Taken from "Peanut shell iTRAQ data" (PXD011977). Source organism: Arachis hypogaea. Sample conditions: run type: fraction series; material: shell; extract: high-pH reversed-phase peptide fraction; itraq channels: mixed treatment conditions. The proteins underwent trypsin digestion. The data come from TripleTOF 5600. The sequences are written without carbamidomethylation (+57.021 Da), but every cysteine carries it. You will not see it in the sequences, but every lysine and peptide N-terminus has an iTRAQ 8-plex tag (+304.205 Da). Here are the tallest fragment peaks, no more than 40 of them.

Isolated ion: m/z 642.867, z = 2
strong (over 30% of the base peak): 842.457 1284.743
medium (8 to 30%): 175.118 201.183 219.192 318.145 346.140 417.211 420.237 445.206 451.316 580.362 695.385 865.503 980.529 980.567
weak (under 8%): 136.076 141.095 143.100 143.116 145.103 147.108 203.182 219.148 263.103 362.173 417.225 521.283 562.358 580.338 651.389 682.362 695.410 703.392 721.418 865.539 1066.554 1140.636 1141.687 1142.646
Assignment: DTISYILR (0.90)
Modified residues: only the fixed ones
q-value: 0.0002
Protein's organism: Arachis hypogaea
Observed mass: 1283.719 Da
Residues the ladder does not order: S4-L7
What each peak is:
* 175.118 = y1
* 651.389 = y5
* 865.503 = y7
* 420.237 = b1
* 521.283 = b2
* 703.392 = b4-H2O
* 1284.743 = p
* 136.076 = imm. Y